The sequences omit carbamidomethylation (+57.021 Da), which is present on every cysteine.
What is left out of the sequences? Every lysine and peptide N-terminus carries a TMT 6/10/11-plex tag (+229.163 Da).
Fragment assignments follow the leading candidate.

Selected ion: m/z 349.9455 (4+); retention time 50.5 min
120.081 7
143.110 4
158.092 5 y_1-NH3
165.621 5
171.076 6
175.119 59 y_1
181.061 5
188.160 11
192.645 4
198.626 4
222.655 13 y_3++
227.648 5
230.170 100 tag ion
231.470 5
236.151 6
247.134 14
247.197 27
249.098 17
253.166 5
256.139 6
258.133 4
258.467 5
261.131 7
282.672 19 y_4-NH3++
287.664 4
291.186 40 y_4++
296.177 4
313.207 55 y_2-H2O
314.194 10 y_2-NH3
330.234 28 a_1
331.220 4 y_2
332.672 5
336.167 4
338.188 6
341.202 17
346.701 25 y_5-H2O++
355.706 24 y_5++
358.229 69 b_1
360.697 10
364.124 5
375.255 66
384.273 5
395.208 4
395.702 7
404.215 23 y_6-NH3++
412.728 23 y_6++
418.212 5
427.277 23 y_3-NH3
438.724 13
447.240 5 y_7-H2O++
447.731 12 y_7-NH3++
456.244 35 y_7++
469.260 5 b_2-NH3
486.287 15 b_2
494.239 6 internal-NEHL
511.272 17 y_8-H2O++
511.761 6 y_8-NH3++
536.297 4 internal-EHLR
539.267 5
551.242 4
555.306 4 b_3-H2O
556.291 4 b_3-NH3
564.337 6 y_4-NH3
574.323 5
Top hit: QQSNEHLRR
Confidence in the match: 0.99
Other possibilities: nothing close
Elemental formula: C54[13C]4H98N21[15N]O18
Calculated monoisotopic mass: 1395.7534 Da
Precursor error: -0.4 ppm
Bonds covered: 8 of 8
Protein's organism: Homo sapiens
Neutral mass: 1395.753 Da

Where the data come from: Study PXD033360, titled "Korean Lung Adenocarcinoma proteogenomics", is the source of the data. Source organism: Homo sapiens. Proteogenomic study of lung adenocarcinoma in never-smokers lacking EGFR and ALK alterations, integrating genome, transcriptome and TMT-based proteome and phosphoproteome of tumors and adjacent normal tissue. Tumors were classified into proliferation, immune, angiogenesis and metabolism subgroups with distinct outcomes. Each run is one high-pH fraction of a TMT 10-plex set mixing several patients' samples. Conditions of this sample: material: lung tissue; clinical group: never-smoker lung adenocarcinoma without EGFR or ALK alteration; extract: tryptic peptides, high-pH reversed-phase fraction, global proteome; fraction: 16. The protein sample was treated with trypsin for digestion. Which instrument and fragmentation? Q Exactive and HCD.